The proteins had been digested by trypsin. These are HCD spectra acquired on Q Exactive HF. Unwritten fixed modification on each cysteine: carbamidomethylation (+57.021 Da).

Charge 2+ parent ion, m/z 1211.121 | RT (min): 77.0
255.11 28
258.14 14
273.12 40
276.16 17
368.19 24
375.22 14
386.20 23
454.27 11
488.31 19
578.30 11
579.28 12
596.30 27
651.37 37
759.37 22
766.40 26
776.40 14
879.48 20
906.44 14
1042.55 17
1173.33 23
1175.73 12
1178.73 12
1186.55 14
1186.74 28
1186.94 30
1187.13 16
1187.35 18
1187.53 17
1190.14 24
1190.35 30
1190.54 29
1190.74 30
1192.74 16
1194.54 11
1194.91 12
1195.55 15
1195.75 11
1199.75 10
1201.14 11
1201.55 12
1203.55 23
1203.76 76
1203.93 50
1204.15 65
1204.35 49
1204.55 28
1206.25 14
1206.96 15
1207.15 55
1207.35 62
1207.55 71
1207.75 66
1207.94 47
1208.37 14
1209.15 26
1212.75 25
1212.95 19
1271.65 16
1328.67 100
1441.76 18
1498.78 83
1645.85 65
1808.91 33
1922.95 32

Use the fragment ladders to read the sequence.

At charge 2+, a precursor m/z of 1211.121 gives a neutral mass of 2420.227 Da.

The y ladder begins at 19.018 (water plus a proton) and is read from the C-terminus:
y2 276.16: +257.14 = tentatively E + K, or R + T, order unknown
y3 375.22: +99.06 = V
y4 488.31: +113.09 = L/I
y5 651.37: +163.06 = Y
y6 766.40: +115.03 = D
y7 879.48: +113.08 = L/I
y8 1042.55: +163.07 = Y
y10 1271.65: +229.10 = tentatively Q + T, order unknown
y11 1328.67: +57.02 = G
y12 1441.76: +113.09 = L/I
y13 1498.78: +57.02 = G
y14 1645.85: +147.07 = F
y15 1808.91: +163.06 = Y
y16 1922.95: +114.04 = N
From the last y ion up to MH+: 498.28 = a stretch of undetermined residues

b fragments, read from the N-terminus, starting with one proton (1.007):
b? 273.12: +272.11 = a stretch of undetermined residues
b? 386.20: +113.08 = L/I
b? 776.40: +390.20 = a stretch of undetermined residues

From b 386.20, y 1922.95 and the neutral mass: 113.09 = L/I

Combined: [272.11 Da]LLNYFGLG[229.10 Da]YLDYLV[257.14 Da]. These steps give only the mass of each gap. Each L may be isoleucine.

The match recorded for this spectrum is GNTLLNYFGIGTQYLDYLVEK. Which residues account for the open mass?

- GNT: calculated 272.112, observed 272.11
- TQ: calculated 229.106, observed 229.10
- EK: calculated 257.138, observed 257.14
Its calculated mass is 2420.226 Da, and the precursor gives 2420.227.

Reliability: 99%
Annotation:
mz,ion
276.16,y2
375.22,y3
488.31,y4
651.37,y5
766.40,y6
879.48,y7
1042.55,y8
1271.65,y10
1328.67,y11
1441.76,y12
1498.78,y13
1645.85,y14
1808.91,y15
1922.95,y16
273.12,b3
386.20,b4
776.40,b7
258.14,y2-H2O
255.11,b3-H2O
368.19,b4-H2O
596.30,b6-NH3
759.37,b7-NH3
906.44,b8-NH3